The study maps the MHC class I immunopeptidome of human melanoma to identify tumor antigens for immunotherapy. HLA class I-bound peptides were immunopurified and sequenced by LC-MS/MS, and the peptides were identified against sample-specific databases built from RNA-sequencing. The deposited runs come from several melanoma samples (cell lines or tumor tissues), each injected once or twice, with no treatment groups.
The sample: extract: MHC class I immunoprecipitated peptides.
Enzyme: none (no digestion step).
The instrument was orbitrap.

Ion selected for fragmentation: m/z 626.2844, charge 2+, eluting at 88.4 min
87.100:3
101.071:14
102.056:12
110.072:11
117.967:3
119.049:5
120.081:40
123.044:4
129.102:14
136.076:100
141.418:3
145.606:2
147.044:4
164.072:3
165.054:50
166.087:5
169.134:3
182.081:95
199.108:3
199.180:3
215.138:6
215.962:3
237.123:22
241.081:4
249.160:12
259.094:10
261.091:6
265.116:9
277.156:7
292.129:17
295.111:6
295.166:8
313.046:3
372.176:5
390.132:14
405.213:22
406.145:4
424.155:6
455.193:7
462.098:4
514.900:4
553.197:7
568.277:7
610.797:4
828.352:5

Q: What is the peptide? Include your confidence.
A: IYQYMEEIY (99%)

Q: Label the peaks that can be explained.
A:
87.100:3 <?>
101.071:14 <imm. Q>
102.056:12 <imm. E>
110.072:11 <?>
117.967:3 <?>
119.049:5 <?>
120.081:40 <?>
123.044:4 <?>
129.102:14 <?>
136.076:100 <imm. Y>
141.418:3 <?>
145.606:2 <?>
147.044:4 <?>
164.072:3 <y1-H2O>
165.054:50 <?>
166.087:5 <?>
169.134:3 <?>
182.081:95 <y1>
199.108:3 <?>
199.180:3 <?>
215.138:6 <?>
215.962:3 <?>
237.123:22 <?>
241.081:4 <int(EE-H2O)>
249.160:12 <a2>
259.094:10 <int(EE)>
261.091:6 <int(ME)>
265.116:9 <?>
277.156:7 <b2>
292.129:17 <int(YQ)>
295.111:6 <int(YM)>
295.166:8 <y2>
313.046:3 <?>
372.176:5 <int(EEI)>
390.132:14 <int(MEE)>
405.213:22 <b3>
406.145:4 <int(YME-H2O)>
424.155:6 <int(YME)>
455.193:7 <int(YQY)>
462.098:4 <?>
514.900:4 <?>
553.197:7 <int(YMEE)>
568.277:7 <b4>
610.797:4 <?>
828.352:5 <b6>

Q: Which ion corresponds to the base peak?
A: Peak at m/z 136.076, assigned imm. Y: the immonium ion of tyrosine.